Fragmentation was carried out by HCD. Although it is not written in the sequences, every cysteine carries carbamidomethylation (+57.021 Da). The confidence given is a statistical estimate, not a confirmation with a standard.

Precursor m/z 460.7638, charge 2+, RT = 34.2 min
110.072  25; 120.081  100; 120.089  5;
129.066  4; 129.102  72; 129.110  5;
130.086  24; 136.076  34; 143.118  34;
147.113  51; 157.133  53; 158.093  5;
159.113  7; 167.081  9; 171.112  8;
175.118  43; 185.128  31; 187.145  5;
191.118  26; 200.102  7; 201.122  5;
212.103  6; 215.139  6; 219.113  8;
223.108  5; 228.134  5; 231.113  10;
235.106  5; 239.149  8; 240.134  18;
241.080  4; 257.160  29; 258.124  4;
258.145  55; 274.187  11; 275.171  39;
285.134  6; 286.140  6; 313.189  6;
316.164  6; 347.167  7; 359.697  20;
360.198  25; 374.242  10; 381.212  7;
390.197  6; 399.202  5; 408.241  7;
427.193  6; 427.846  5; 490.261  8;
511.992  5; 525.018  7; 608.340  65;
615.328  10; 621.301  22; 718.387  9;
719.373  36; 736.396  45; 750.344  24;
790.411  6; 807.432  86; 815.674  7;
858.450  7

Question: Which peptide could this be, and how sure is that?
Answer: IAQFSVQK
Confidence: very strong, 99%

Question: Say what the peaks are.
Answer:
mz,ion
120.081,F immonium
129.102,y1-H2O
130.086,y1-NH3
147.113,y1
157.133,a2
185.128,b2
200.102,internal-AQ
228.134,internal-VQ
235.106,internal-FS
257.160,y2-H2O
258.145,y2-NH3
275.171,y2
313.189,b3
359.697,y6-H2O^2
374.242,y3
608.340,y5
718.387,y6-H2O
719.373,y6-NH3
736.396,y6
790.411,y7-NH3
807.432,y7